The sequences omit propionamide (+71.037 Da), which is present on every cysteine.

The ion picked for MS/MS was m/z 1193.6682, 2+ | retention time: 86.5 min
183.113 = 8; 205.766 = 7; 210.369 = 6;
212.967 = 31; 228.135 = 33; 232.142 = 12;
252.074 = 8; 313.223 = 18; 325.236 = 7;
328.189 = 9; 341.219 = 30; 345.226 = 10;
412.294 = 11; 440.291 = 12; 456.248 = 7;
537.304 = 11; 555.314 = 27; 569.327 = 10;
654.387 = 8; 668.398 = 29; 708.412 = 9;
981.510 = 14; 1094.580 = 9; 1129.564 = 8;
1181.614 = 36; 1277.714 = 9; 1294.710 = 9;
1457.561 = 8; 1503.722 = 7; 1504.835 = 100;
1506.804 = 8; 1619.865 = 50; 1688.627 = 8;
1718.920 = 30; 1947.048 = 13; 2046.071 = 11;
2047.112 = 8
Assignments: 228.135 = b3; 232.142 = y2; 313.223 = a4; 328.189 = int IVD; 341.219 = b4; 345.226 = y3; 412.294 = a5; 440.291 = b5; 537.304 = b6-H2O; 555.314 = b6; 668.398 = b7; 708.412 = y6; 981.510 = y9; 1094.580 = y10; 1181.614 = y11; 1294.710 = y12; 1504.835 = y14; 1619.865 = y15; 1718.920 = y16; 1947.048 = y18
Suggested sequence: GVAIVDIVDPLISLSGEYSIIGR
Probability correct: 0.99
Mods: none; Formula: C108H180N26O34; Monoisotopic mass: 2385.3155 Da; Share of listed intensity explained: 75%; Bonds covered: 14 of 22

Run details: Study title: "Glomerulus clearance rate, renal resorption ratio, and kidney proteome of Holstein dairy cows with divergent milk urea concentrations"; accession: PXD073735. Organism: Bos taurus. Sample conditions: strain: German Holstein; material: kidney cortex and medulla; medium: total mixed ration, 15% crude protein. Protein cleavage by trypsin. Analysis was carried out on Q Exactive HF.